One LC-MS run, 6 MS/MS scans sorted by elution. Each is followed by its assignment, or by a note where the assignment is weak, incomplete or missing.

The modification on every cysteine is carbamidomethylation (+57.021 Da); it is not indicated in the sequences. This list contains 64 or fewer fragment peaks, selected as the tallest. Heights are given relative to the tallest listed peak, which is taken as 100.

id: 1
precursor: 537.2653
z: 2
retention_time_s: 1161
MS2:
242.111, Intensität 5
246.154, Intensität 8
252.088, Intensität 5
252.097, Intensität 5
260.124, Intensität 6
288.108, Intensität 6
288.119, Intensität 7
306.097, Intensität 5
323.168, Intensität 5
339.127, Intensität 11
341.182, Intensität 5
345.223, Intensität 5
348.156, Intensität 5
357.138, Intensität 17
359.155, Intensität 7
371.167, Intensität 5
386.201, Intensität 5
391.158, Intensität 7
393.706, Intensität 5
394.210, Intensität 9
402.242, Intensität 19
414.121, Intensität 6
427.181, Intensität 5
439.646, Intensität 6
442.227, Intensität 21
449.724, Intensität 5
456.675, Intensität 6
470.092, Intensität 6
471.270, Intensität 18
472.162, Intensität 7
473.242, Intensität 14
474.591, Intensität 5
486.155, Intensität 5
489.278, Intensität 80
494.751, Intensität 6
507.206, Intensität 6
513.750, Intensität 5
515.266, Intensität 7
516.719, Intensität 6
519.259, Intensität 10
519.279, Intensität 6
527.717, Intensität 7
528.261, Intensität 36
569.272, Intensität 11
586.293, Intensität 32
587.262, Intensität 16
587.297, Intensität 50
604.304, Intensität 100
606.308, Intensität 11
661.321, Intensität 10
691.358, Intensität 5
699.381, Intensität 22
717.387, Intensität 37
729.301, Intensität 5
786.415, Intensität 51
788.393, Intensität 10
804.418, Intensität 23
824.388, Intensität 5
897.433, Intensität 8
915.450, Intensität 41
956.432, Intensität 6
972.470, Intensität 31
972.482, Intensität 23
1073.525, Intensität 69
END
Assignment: TGES[Dehydrated]LDSGVAR [more likely than not, 70%]; TGE[Dehydrated]SLDSGVAR [less likely, 20%]
Localization is not certain.
From protein: Succinate dehydrogenase flavoprotein subunit (CCNA_03642, A0A0H3CCQ9)
Neutral mass: 1072.516 Da
Peak identities, assuming the first: y2 246.154, a3 260.124, b3 288.119, b4-H2O 339.127, y3 345.223, b4 357.138, internal DSGV 359.155, y8++ 393.706, y4 402.242, internal ES[Dehydrated]LD 427.181, y5-H2O 471.270, y5 489.278, precursor-H2O++ 528.261, y6-H2O 586.293, y6 604.304, y7-H2O 699.381, y7 717.387, b8 729.301, y8 786.415, y9-H2O 897.433, y9 915.450, y10 972.470

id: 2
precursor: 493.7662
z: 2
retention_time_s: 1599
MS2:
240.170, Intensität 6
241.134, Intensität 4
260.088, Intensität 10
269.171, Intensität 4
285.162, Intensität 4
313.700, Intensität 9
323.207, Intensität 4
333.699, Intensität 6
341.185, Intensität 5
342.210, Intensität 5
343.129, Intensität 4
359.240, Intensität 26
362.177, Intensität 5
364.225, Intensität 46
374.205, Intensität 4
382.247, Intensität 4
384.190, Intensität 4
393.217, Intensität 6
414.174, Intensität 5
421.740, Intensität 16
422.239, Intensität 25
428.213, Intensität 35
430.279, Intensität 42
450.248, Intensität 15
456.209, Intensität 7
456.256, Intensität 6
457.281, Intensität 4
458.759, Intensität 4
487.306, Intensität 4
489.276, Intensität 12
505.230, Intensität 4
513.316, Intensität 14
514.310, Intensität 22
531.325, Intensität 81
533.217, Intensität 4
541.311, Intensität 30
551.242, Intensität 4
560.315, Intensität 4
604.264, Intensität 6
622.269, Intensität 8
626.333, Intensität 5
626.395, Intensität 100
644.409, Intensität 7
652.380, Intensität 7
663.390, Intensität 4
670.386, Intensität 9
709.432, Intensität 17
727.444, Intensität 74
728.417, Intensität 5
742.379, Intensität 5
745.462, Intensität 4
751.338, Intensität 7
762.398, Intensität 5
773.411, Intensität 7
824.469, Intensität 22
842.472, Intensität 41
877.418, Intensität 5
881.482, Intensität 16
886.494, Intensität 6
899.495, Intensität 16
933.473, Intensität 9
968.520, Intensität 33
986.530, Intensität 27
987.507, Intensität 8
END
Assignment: SGDT[Dehydrated]LTAIAR [about even, 50%]; SGDTLT[Dehydrated]AIAR [less likely, 30%]; other [less likely, 20%]
Localization is not certain.
Neutral mass: 985.518 Da
Peak identities, assuming the first: b3 260.088, y6-H2O++ 313.700, y3-NH3 342.210, y3 359.240, y7++ 364.225, y8++ 421.740, a5 428.213, y4 430.279, y9++ 450.248, b5 456.209, y5-H2O 513.316, y5 531.325, y6-H2O 626.395, y6 644.409, y7-H2O 709.432, y7 727.444, y8-H2O 824.469, y8 842.472, y9-H2O 881.482, y9 899.495, precursor 986.530

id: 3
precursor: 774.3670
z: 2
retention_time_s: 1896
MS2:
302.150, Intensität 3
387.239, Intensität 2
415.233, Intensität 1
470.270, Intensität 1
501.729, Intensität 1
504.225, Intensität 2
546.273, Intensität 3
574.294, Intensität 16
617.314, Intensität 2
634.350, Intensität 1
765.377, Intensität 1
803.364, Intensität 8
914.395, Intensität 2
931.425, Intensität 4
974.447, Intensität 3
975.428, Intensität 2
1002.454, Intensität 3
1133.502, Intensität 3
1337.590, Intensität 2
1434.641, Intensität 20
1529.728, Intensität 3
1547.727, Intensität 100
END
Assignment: IPGFMAQGGDPSGTGR [highly likely, 90%]
Modified residues: none
Calculated monoisotopic mass: 1546.7198 Da
Error: -0.2 ppm
Explained intensity: 95%
Cleavages seen: 7 of 15
From protein: Peptidyl-prolyl cis-trans isomerase (CCNA_01655, A0A0H3C7Y1)
Neutral mass: 1546.719 Da
Cleavage: one end was not made by the enzyme
Peak identities: internal PGF 302.150, a4 387.239, b4 415.233, y11++ 501.729, internal PGFMA 504.225, b5 546.273, y6 574.294, b6 617.314, y9 803.364, y10-NH3 914.395, y10 931.425, b10 974.447, y11 1002.454, y12 1133.502, y14 1337.590, y15 1434.641, precursor 1547.727

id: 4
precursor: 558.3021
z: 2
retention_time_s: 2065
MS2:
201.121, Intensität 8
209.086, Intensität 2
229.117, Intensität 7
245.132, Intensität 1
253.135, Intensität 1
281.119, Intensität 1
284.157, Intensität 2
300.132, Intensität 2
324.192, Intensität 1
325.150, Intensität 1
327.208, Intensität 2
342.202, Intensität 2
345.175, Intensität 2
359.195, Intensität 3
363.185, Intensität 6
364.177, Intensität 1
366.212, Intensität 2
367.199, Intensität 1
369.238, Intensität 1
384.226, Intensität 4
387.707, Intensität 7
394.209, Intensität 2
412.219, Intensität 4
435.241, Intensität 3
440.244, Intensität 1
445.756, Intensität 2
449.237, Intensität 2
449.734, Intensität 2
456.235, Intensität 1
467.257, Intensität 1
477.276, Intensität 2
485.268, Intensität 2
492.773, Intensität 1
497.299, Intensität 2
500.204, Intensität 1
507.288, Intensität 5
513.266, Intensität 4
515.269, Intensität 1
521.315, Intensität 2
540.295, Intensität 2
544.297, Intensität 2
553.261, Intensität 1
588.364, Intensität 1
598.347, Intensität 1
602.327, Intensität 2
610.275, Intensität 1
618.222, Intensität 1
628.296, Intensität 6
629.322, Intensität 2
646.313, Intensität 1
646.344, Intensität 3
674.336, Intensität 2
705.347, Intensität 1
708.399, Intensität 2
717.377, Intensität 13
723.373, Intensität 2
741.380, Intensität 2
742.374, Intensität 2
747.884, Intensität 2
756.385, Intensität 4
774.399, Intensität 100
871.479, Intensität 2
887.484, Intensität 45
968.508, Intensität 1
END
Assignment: DLLGAT[Dehydrated]SITDK [about even, 45%]; DLLGATS[Dehydrated]ITDK [less likely, 35%]; DLLGATSIT[Dehydrated]DK [less likely, 5%]; other [less likely, 15%]
Localization is not certain.
From protein: Methylmalonyl CoA epimerase (CCNA_02011, A0A0H3C7Z1)
Neutral mass: 1114.590 Da
Peak identities, assuming the first: a2 201.121, b2 229.117, b3-H2O 324.192, b3 342.202, y3-H2O 345.175, y7++ 359.195, y3 363.185, y8++ 387.707, y9-H2O++ 435.241, y6-NH3 629.322, y6 646.344, y7 717.377, y8-H2O 756.385, y8 774.399, y9 887.484

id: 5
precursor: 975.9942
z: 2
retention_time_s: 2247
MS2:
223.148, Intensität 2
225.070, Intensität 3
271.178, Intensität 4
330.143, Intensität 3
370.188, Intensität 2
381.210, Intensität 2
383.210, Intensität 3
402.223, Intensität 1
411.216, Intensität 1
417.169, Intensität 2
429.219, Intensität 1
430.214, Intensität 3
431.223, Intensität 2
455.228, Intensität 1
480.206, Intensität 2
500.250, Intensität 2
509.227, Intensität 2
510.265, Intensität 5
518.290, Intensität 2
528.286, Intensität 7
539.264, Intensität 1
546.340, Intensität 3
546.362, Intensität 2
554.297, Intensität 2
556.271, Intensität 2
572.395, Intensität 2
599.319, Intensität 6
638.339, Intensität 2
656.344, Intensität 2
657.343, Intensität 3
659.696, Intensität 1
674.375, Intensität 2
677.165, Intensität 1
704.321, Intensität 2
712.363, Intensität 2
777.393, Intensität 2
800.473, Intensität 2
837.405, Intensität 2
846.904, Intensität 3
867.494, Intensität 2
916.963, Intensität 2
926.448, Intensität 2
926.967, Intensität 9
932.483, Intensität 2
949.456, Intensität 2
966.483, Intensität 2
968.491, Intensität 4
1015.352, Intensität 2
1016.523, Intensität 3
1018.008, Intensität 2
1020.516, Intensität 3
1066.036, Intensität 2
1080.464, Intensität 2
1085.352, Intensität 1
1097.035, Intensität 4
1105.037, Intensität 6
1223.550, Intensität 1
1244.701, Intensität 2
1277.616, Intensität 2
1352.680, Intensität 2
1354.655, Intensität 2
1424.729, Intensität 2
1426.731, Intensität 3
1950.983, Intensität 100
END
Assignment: VPMTVAGYQ[Deamidated]TLDEELKR [about even, 50%]; other [about even, 50%]
Neutral mass: 1949.974 Da
Peak identities: b4 429.219, b5-H2O 510.265, b5 528.286, b6 599.319, b7-H2O 638.339, b7 656.344, y5 674.375, y12++ 712.363, y16++ 926.448, b12 1277.616, y11 1352.680, precursor 1950.983

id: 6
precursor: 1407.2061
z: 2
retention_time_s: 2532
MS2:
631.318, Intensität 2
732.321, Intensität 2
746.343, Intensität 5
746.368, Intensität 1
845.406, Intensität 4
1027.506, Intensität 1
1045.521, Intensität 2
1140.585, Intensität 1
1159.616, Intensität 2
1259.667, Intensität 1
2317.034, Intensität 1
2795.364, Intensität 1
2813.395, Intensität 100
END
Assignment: YNPDIEITVITPAQVDQAVN[Deamidated]GGAGVDR [about even, 55%]; other [about even, 45%]
Neutral mass: 2812.398 Da
Peak identities: y7 631.318, b6 732.321, y8 746.343, b7 845.406, b9-H2O 1027.506, b9 1045.521, precursor 2813.395

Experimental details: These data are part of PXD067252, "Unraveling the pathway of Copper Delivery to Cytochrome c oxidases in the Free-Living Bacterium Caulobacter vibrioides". Source species: Caulobacter vibrioides NA1000. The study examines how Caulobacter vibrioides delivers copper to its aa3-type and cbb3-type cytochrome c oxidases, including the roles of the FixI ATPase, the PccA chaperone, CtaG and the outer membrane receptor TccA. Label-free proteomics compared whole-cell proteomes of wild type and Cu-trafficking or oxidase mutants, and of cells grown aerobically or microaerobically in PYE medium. The sample: strain: NA1000; material: whole cells. Cleavage enzyme: trypsin. Tandem mass spectra were obtained on timsTOF Pro.